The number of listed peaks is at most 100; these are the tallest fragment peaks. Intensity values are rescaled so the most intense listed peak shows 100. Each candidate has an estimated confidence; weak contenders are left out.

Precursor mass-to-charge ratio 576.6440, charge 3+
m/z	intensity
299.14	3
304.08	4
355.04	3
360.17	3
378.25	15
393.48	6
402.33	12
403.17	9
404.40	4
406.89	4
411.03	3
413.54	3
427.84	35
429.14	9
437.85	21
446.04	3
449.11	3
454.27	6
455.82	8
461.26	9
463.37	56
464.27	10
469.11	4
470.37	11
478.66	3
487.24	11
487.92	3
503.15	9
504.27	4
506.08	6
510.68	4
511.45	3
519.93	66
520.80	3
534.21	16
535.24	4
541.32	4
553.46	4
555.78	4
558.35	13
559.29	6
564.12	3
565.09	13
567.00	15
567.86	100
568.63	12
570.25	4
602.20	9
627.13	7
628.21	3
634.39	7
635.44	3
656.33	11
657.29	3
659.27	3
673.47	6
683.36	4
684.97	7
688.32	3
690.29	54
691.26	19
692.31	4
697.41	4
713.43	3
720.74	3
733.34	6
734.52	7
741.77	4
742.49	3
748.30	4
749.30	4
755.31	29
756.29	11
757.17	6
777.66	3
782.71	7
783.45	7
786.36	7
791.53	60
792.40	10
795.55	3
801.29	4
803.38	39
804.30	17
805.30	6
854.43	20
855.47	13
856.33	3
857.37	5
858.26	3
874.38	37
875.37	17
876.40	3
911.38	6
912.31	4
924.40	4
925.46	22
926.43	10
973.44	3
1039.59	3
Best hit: KDSPLDVVAINDTGGVK
Certainty: confident
Chemical formula: C74H126N20O27
Precursor mass error: +0.0 ppm
Intensity explained: 63%
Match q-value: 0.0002
Taxon: Ceratopteris richardii
Measured neutral mass: 1726.910 Da
Fragment ions: y4 = 360.17, b7++ = 378.25, y8++ = 402.33, b8++ = 427.84, y9++ = 437.85, y5 = 461.26, b9++ = 463.37, y10++ = 487.24, b10++ = 519.93, b5 = 541.32, b11-H2O++ = 567.86, b6 = 656.33, b6 13C = 657.29, y7 = 690.29, y7 13C = 691.26, b7 = 755.31, b7 13C = 756.29, b16++ = 791.53, y8 = 803.38, y8 13C = 804.30, b8 = 854.43, b8 13C = 855.47, y9 = 874.38, y9 13C = 875.37, b9 = 925.46, b9 13C = 926.43, y10 = 973.44

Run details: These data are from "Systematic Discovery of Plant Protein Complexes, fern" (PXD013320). This one is from Ceratopteris richardii. The sample: run type: fraction series; material: frond extract; extract: native extract, size exclusion chromatography. Digestion: trypsin. Data acquired on Orbitrap Fusion. The fragment scans are low resolution (about ±0.5 m/z).